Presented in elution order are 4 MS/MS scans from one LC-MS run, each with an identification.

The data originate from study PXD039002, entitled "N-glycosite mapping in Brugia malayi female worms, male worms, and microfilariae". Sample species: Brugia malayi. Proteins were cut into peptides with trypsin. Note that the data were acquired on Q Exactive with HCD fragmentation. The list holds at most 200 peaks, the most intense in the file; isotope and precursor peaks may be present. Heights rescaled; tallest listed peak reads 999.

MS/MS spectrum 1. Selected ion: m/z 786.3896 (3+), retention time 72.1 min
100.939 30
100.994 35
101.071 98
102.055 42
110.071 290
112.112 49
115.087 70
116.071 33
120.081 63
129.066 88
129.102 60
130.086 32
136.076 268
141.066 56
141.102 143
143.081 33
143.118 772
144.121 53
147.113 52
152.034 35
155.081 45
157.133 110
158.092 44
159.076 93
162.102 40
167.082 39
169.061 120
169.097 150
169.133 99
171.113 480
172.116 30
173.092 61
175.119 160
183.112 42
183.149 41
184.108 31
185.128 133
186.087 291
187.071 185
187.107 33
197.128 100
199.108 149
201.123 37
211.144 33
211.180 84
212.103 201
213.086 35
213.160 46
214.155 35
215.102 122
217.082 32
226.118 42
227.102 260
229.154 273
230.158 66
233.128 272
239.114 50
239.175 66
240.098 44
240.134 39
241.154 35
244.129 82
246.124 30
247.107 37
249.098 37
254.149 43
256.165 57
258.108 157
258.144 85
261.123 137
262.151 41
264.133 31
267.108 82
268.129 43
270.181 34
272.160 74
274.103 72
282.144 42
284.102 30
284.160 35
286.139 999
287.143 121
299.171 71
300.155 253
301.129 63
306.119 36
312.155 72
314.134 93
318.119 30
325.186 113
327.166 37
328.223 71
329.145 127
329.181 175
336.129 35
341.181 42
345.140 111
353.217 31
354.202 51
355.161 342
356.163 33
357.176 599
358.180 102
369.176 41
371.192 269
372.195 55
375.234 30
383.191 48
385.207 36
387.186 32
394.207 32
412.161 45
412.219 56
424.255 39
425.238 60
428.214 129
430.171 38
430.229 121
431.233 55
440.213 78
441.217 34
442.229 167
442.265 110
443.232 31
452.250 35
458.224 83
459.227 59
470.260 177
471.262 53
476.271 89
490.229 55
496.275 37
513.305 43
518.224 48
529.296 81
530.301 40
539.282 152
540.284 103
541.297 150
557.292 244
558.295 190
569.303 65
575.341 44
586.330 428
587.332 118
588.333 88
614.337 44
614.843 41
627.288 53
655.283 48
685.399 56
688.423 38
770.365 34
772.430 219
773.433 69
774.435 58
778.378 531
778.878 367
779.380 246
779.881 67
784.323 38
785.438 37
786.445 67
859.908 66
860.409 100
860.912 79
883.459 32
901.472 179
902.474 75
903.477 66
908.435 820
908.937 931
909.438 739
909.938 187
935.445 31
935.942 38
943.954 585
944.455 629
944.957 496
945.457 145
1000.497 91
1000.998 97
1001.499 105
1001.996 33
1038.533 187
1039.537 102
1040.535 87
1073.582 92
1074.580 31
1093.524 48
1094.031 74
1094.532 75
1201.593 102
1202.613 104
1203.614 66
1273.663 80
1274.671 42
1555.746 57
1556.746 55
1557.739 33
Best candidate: AVDAIAPYPEQYHESVPNLSR as its M+1 isotope, 99%
PTMs: none; Chemical formula: C105H158N28O34
Annotated peaks: b3 at 286.139; y15^2+ M+1 at 908.937; y15^2+ at 908.435; a2 at 143.118; y15^2+ M+2 at 909.438; y16^2+ M+1 at 944.455; b4 at 357.176; y16^2+ at 943.954; y13^2+ at 778.378; y16^2+ M+2 at 944.957; b2 at 171.113; y5 at 586.330; y13^2+ M+1 at 778.878; internal PEQ at 355.161; immonium H at 110.071; internal PY-CO at 233.128; internal DAIA at 371.192; immonium Y at 136.076; internal PE at 227.102; internal DAI at 300.155; y13^2+ M+2 at 779.380; y7 at 772.430; internal PN at 212.103; y15^2+ M+3 at 909.938; y9 at 1038.533; internal DA at 187.071; y8 at 901.472; b5 at 470.260; a4 at 329.181; y1 at 175.119; internal EQ at 258.108; internal AP at 169.097; b6 at 541.297; internal PE-CO at 199.108; y16^2+ M+3 at 945.457; internal AP-CO at 141.102; internal PY at 261.123; internal AI at 185.128; internal VD at 215.102; b3 M+1 at 287.143; y5 M+1 at 587.332; internal PNL at 325.186; internal AI-CO at 157.133; a5 at 442.265; y17^2+ M+2 at 1001.499; y10 at 1201.593; b4 M+1 at 358.180; y9 M+1 at 1039.537; y14^2+ M+1 at 860.409; internal VP at 197.128; internal VP-CO at 169.133; immonium Q at 101.071; y17^2+ M+1 at 1000.998; internal DA-CO at 159.076; y17^2+ at 1000.497; y5 M+2 at 588.333; y9 M+2 at 1040.535; a3 at 258.144; internal HE at 267.108; y14^2+ M+2 at 860.912; y8 M+1 at 902.474; y19^2+ M+2 at 1094.532; y19^2+ M+1 at 1094.031; y7 M+1 at 773.433; y13^2+ M+3 at 779.881; y14^2+ at 859.908; y8 M+2 at 903.477; y5-NH3 at 569.303; internal YH at 301.129; y7 M+2 at 774.435; internal AIA at 256.165; y13 at 1555.746; internal PNLS at 412.219; y6 at 685.399; y13 M+1 at 1556.746; internal DAIA M+1 at 372.195; a2 M+1 at 144.121; b5 M+1 at 471.262; internal HE-CO at 239.114; internal YPEQ at 518.224; y19^2+ at 1093.524; internal PEQYH at 655.283; internal YHE-H2O at 412.161; y1-NH3 at 158.092; internal EQ-H2O at 240.098; a6 at 513.305; b3-H2O at 268.129; immonium E at 102.055; internal LS-H2O at 183.112; y2 at 262.151; internal VPNL at 424.255; internal YHE at 430.171; y16-NH3^2+ M+1 at 935.942; internal PEQYHE at 784.323; internal LS at 201.123; internal HE-H2O at 249.098; b5-H2O at 452.250; internal SVP at 284.160; internal PEQ M+1 at 356.163; y17^2+ M+3 at 1001.996; y13 M+2 at 1557.739; internal SV at 187.107; internal ES at 217.082; y8-H2O at 883.459; internal PN-CO at 184.108; y16-NH3^2+ at 935.445; internal AIAP at 353.217; y3 at 375.234; b2 M+1 at 172.116

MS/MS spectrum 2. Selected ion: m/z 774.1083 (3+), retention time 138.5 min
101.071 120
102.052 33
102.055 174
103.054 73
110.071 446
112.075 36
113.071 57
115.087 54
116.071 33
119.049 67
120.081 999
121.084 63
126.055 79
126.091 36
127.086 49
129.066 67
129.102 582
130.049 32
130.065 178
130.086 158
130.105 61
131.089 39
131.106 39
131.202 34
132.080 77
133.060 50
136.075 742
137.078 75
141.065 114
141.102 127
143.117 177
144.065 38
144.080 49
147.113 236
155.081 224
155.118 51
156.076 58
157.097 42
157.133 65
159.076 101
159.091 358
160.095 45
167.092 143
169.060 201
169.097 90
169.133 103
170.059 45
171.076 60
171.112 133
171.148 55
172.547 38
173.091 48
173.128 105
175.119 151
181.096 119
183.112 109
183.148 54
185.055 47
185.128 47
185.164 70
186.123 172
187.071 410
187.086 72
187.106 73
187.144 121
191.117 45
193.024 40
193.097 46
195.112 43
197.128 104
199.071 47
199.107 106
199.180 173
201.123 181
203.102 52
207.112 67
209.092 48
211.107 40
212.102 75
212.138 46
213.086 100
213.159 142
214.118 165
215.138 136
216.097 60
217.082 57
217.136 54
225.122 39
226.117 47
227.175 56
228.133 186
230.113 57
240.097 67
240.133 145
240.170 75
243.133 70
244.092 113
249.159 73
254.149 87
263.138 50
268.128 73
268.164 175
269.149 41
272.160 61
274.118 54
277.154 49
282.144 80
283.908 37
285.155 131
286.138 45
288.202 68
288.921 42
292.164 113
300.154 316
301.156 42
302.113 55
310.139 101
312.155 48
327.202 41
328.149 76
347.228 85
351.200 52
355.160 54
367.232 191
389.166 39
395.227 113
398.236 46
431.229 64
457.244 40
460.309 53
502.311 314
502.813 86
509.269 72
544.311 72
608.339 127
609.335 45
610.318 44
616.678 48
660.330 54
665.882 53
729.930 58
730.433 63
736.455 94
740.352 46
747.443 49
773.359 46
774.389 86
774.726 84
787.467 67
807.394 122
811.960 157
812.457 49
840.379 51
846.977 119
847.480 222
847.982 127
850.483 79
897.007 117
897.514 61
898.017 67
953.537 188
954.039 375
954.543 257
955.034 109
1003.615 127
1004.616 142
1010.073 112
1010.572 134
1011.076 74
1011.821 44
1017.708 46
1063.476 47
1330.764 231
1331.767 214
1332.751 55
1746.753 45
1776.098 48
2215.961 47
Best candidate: EGLINVAYKPTEPGIYILSIK as its M+2 isotope, 99%
PTMs: none; Chemical formula: C109H176N24O31
Annotated peaks: immonium Y at 136.075; y1-H2O at 129.102; b2 at 187.071; y17^2+ M+1 at 954.039; b3 at 300.154; y9^2+ at 502.311; y17^2+ M+2 at 954.543; y1 at 147.113; y12 at 1330.764; y15^2+ M+1 at 847.480; y12 M+1 at 1331.767; b2-H2O at 169.060; y17^2+ at 953.537; internal PGI at 268.164; a1 at 102.055; y1-NH3 at 130.086; y9 M+1 at 1004.616; y18^2+ M+1 at 1010.572; internal NVA at 285.155; b6-H2O at 608.339; y15^2+ M+2 at 847.982; y9 at 1003.615; y15^2+ at 846.977; b4-H2O at 395.227; y18^2+ at 1010.073; a2 at 159.076; internal PTE-H2O at 310.139; y6 at 736.455; y9^2+ M+1 at 502.813; y3 at 347.228; b3-H2O at 282.144; internal PTE at 328.149; immonium Y M+1 at 137.078; y18^2+ M+2 at 1011.076; b5-H2O at 509.269; internal PGIYI at 544.311; internal PGIY at 431.229; y13^2+ M+1 at 730.433; a3 at 272.160; y13^2+ at 729.930; y12^2+ at 665.882; y4 at 460.309; internal GLIN at 398.236; b3 M+1 at 301.156; internal INV at 327.202; y1-NH3 M+1 at 131.089

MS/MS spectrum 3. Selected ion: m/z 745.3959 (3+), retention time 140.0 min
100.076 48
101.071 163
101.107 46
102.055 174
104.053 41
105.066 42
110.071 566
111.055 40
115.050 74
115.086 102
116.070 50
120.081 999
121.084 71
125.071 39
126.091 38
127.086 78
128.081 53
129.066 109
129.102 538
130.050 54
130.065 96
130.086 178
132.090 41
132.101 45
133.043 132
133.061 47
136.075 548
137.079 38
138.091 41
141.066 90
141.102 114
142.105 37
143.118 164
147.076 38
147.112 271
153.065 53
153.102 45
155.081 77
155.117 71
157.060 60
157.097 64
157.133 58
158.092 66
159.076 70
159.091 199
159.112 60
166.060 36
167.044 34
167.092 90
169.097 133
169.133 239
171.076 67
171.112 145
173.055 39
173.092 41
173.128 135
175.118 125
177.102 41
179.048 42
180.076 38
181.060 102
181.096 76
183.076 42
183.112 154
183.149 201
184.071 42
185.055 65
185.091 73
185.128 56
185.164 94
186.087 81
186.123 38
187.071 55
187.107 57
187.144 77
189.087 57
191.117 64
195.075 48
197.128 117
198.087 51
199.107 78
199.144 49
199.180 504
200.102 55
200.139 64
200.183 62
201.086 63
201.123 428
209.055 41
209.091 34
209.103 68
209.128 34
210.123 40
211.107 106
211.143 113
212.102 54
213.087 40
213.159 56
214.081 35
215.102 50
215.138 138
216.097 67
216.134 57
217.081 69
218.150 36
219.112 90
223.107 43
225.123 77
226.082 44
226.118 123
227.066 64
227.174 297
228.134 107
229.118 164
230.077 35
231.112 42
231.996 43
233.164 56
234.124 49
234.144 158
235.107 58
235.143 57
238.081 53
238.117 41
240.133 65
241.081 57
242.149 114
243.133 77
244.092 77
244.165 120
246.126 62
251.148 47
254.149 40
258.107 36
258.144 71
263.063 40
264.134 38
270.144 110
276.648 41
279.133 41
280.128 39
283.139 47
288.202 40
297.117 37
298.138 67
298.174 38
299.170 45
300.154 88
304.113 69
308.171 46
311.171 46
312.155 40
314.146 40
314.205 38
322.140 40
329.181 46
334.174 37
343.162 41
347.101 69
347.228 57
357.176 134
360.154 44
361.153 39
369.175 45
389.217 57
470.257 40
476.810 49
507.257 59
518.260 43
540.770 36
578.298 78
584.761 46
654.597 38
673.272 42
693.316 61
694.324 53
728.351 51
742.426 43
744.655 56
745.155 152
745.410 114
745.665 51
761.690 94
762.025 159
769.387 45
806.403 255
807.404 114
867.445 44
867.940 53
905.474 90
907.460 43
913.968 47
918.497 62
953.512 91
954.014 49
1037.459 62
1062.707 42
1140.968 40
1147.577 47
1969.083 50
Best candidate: LLVTSDLSSVANQVLDAC(+57.02)LSK as its M+1 isotope, 85%
PTMs: carbamidomethylation on C18; Chemical formula: C95H165N25O34S; From protein: BMA-PPM-1 (bma-ppm-1.a, A0A1U7F423); Species: Brugia malayi
Annotated peaks: y1-H2O at 129.102; a2 at 199.180; b2 at 227.174; y1 at 147.112; y7 at 806.403; y1-NH3 at 130.086; immonium Q at 101.071; y2 at 234.144; immonium C(cam) at 133.043; y7 M+1 at 807.404; y8 at 905.474; y5 at 578.298; a2 M+1 at 200.183; y6 at 693.316; y4 at 507.257; y3 at 347.228; y2-H2O at 216.134; y6 M+1 at 694.324; y10 at 1147.577; immonium K at 101.107; b7 at 742.426

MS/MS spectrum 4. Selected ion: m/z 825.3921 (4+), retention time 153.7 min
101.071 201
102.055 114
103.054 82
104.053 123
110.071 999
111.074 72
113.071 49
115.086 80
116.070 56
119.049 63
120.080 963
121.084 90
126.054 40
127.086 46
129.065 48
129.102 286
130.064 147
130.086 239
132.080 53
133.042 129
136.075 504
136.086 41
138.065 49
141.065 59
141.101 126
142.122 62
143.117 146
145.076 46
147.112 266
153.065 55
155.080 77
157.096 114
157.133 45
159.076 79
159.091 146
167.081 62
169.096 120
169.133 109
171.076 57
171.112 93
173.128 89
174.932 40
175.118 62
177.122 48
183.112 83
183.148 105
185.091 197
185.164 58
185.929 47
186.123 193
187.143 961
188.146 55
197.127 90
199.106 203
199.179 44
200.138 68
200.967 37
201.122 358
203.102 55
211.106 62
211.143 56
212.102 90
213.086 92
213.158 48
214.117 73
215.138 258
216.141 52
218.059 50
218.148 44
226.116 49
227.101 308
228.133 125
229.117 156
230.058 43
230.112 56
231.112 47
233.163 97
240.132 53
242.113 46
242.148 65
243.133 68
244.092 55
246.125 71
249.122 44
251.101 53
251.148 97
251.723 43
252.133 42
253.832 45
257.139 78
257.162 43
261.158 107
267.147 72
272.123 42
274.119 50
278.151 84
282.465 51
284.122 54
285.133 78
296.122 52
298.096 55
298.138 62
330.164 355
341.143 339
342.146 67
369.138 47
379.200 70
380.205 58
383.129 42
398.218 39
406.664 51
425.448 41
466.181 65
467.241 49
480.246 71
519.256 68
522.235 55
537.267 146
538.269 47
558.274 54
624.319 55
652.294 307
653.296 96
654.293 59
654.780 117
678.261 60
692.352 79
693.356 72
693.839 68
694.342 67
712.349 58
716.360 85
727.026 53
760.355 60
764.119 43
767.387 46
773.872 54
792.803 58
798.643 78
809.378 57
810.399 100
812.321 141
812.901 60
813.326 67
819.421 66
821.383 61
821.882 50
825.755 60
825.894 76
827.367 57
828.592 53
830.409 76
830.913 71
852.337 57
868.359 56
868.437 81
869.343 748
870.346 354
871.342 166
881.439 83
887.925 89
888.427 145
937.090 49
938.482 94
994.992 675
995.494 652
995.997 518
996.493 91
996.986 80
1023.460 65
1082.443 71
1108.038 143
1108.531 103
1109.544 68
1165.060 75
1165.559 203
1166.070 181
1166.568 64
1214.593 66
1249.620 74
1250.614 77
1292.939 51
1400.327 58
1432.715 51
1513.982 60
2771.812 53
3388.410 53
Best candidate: TLDIDPAHC(+57.02)IIHFLNLDPENVGC(+57.02)N(+0.98)GTTMK as its M+2 isotope, 90%
PTMs: carbamidomethylation on C9, carbamidomethylation on C23 and deamidation on N24; Chemical formula: C141H222N38O47S3
Annotated peaks: immonium H at 110.071; immonium F at 120.080; a2 at 187.143; y8 at 869.343; b17^2+ at 994.992; b17^2+ M+1 at 995.494; b17^2+ M+2 at 995.997; internal LD-CO at 201.122; b3 at 330.164; y8 M+1 at 870.346; internal PEN at 341.143; internal PE at 227.101; y6 at 652.294; y1-H2O at 129.102; y1 at 147.112; b2 at 215.138; y1-NH3 at 130.086; internal PE-CO at 199.106; b20^2+ M+1 at 1165.559; internal DP-CO at 185.091; internal NV-CO at 186.123; b20^2+ M+2 at 1166.070; y8 M+2 at 871.342; internal LD at 229.117; y5 at 537.267; b19^2+ at 1108.038; y7 at 812.321; immonium C(cam) at 133.042; internal PA-CO at 141.101; internal LN at 228.133; immonium M at 104.053; internal PA at 169.096; y12^2+ at 654.780; internal VG at 157.096; immonium E at 102.055; internal FL at 261.158; b19^2+ M+1 at 1108.531; internal IH at 251.148; internal FL-CO at 233.163; y6 M+1 at 653.296; internal DP at 213.086; b17^2+ M+3 at 996.493; b2-H2O at 197.127; immonium F M+1 at 121.084; y2 at 278.151; internal PAHC(+57.02)II at 692.352; internal GT at 159.076; internal HF at 285.133; internal HF-CO at 257.139; b11 M+1 at 1250.614; b20^2+ at 1165.060; b11 at 1249.620; internal NV at 214.117; internal PAHC(+57.02)II M+1 at 693.356; immonium H M+1 at 111.074; internal C(+57.02)I-CO at 246.125; y4 at 480.246; y3 at 379.200; internal LN-CO at 200.138; b12^2+ at 693.839; y5-H2O at 519.256; internal PEN M+1 at 342.146; y7 M+1 at 813.326; b12^2+ M+1 at 694.342; b21^2+ at 1214.593; internal PAHC(+57.02) at 466.181; b20^2+ M+3 at 1166.568; internal GT-H2O at 141.065; internal EN at 244.092; internal TT at 203.102; a2 M+1 at 188.146; internal HC(+57.02) at 298.096; b5 at 558.274; internal DPA at 284.122; b2 M+1 at 216.141; y7^2+ at 406.664; internal GC(+57.02) at 218.059; internal C(+57.02)I at 274.119; y5 M+1 at 538.269; internal IHF at 398.218